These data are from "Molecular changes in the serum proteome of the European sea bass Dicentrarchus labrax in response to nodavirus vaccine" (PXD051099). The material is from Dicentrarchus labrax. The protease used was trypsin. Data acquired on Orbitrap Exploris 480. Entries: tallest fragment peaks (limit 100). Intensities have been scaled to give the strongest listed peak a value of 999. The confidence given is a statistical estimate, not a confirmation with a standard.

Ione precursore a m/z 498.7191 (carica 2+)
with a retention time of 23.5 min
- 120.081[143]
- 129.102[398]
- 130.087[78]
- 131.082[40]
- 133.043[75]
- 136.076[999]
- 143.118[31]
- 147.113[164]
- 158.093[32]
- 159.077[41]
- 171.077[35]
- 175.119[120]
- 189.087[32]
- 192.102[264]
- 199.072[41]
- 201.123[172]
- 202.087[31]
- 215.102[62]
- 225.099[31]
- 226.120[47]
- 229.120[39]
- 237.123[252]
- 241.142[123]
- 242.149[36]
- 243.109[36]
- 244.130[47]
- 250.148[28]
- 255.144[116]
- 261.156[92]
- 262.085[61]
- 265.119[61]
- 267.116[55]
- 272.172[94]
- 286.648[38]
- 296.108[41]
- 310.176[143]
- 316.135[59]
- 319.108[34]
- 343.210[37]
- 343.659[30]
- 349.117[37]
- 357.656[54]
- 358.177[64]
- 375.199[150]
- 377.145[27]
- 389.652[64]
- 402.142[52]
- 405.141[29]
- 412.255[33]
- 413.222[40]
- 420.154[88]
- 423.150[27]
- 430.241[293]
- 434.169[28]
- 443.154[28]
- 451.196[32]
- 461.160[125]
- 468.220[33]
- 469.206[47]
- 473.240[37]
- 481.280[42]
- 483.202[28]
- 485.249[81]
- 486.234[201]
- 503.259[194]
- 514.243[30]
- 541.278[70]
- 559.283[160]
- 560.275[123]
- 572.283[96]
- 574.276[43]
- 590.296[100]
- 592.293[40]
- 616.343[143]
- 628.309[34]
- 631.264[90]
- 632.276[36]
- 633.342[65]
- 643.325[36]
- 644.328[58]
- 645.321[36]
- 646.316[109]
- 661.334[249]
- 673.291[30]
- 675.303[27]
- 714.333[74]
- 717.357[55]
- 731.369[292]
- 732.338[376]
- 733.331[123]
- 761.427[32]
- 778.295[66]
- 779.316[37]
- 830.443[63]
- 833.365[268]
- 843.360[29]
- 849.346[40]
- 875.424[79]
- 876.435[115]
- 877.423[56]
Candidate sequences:
#1 YTGDSYYK (secure)
Mods: none
Formula: C46H61N9O16
Calculated monoisotopic mass: 995.4236 Da
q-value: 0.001
Organism: Dicentrarchus labrax
Order taken from the database: none
Labelled peaks: 136.076 imm. Y, 129.102 y1-H2O, 833.365 y7, 237.123 a2, 147.113 y1, 310.176 y2, 560.275 y4, 130.087 y1-NH3, 265.119 b2, 357.656 y6-H2O 2+, 473.240 y3, 675.303 y5, 423.150 int GDSY
Probable co-eluting peptide: KITC(+57.02)SAVDIQNNK [z=3] - 261.156 y2, 375.199 y3, 503.259 y4, 590.296 b5, 616.343 y5, 661.334 b6, 731.369 y6, 830.443 y7, 875.424 b8